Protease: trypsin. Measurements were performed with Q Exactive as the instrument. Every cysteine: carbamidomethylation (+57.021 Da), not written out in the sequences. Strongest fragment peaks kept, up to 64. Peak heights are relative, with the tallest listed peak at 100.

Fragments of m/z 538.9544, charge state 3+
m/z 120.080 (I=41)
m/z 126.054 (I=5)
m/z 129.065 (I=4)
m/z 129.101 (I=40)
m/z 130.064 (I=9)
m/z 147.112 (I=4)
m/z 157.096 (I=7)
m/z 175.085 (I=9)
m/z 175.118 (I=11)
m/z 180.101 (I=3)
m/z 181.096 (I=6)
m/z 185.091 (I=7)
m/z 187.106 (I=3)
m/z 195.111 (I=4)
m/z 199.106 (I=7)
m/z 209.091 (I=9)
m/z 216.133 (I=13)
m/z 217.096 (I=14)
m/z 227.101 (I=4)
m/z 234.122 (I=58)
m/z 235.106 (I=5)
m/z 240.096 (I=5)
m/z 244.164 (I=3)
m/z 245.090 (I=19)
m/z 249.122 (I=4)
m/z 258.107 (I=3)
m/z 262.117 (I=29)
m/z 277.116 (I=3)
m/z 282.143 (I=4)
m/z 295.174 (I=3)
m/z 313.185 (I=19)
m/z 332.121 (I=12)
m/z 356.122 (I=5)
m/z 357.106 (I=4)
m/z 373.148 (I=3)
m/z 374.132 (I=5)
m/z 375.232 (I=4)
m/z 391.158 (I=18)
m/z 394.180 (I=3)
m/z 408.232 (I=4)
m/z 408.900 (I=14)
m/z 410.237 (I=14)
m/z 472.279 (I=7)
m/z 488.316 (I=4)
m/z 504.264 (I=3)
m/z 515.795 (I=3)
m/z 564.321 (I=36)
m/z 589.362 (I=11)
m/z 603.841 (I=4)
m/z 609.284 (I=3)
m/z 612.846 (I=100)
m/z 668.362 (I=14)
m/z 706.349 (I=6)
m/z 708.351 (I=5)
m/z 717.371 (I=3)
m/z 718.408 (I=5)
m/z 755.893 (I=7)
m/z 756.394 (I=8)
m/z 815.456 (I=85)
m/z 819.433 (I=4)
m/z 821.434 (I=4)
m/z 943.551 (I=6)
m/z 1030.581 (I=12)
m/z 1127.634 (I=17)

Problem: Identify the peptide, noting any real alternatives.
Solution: {"NFEPPSKPETLTVR": "99%"}

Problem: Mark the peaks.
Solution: 175.118 = y1; 375.232 = y3; 488.316 = y4; 589.362 = y5; 718.408 = y6; 815.456 = y7; 408.232 = y7^2; 943.551 = y8; 472.279 = y8^2; 1030.581 = y9; 515.795 = y9^2; 1127.634 = y10; 564.321 = y10^2; 612.846 = y11^2; 408.900 = y11^3; 262.117 = b2; 391.158 = b3; 603.841 = y11-18^2; 668.362 = y12-18^2; 245.090 = b2-17; 373.148 = b3-18; 374.132 = b3-17; 234.122 = a2; 157.096 = int(PS-28); 185.091 = int(PS); 195.111 = int(PP); 199.106 = int(EP-28); 209.091 = int(EP-18); 216.133 = int(SK); 227.101 = int(EP); 249.122 = int(FE-28); 277.116 = int(FE); 282.143 = int(PPS); 295.174 = int(PSK-18); 313.185 = int(PSK); 410.237 = int(PPSK); 120.080 = immonium F